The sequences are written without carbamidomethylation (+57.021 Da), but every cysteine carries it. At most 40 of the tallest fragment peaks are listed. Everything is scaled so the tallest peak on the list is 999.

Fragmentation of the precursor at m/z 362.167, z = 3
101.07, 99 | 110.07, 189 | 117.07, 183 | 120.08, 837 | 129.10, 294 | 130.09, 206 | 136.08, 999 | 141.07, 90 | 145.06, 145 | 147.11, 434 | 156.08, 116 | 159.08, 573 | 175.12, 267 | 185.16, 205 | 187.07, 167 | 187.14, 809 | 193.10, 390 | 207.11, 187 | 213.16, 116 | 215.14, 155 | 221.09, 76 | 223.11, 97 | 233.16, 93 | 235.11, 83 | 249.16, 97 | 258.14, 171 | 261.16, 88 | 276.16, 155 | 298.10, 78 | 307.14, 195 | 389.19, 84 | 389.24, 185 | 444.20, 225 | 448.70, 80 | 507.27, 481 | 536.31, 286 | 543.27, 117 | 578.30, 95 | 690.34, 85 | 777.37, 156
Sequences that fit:
1) SGYSFVHCK (0.99)
Elemental formula: C48H69N13O14S
Theoretical neutral mass: 1083.4808 Da
Share of listed intensity explained: 53%
Backbone bonds with an ion: 7 of 8
Measured neutral mass: 1083.479 Da
Order taken from the database: S1-G2
Labelled peaks: [(147.11, "y1"), (307.14, "y2"), (444.20, "y3"), (543.27, "y4"), (690.34, "y5"), (777.37, "y6"), (389.19, "y6++"), (145.06, "b2"), (129.10, "y1-H2O"), (130.09, "y1-NH3"), (117.07, "a2"), (193.10, "int GY-CO"), (207.11, "int SF-CO"), (221.09, "int GY"), (235.11, "int SF"), (298.10, "int HC"), (110.07, "immonium H"), (120.08, "immonium F"), (136.08, "immonium Y")]

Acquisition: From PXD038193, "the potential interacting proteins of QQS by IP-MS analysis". The sample was sourced from Arabidopsis thaliana. Sample conditions: material: anthers; time: flower stage 12-15; genotype: QQS overexpression (35S:QQS-GFP); extract: anti-GFP immunoprecipitation. Proteolysis: trypsin. Recorded with HCD fragmentation (instrument: LTQ).